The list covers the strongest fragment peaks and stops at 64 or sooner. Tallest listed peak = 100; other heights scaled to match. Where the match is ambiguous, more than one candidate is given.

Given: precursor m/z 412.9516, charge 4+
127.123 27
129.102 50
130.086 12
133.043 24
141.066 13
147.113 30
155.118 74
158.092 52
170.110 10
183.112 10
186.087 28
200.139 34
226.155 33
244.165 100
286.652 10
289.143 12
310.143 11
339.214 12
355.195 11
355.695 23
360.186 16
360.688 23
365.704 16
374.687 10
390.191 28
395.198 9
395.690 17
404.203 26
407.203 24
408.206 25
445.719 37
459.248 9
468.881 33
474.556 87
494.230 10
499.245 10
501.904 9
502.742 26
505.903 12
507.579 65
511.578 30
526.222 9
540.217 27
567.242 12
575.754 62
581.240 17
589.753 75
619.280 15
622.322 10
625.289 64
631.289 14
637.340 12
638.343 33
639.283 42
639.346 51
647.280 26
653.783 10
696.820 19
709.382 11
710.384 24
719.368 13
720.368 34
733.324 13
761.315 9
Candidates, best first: {"[+57.0215]-AVRC[+57.0215]TNC[+57.0215]ARC[+57.0215]VPK": "medium"}
Interpreted peaks:
  129.102 y1-H2O
  130.086 y1-NH3
  133.043 C(cam) immonium
  147.113 y1
  200.139 a2
  226.155 y2-H2O
  244.165 y2
  365.704 y6++
  445.719 y7++
  474.556 y11+++
  494.230 y8-NH3++
  502.742 y8++
  507.579 y12+++
  653.783 b10++

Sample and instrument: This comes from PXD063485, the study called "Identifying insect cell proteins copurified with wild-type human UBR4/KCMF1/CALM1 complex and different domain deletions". Source organism: Trichoplusia ni. Recorded for this sample: strain: High Five cells; material: purified recombinant human UBR4/KCMF1/CALM1 complex with copurified insect proteins; extract: HisTrap affinity and size-exclusion purification. Digest: trypsin. Instrument: Orbitrap Exploris 480 (fragmentation by HCD).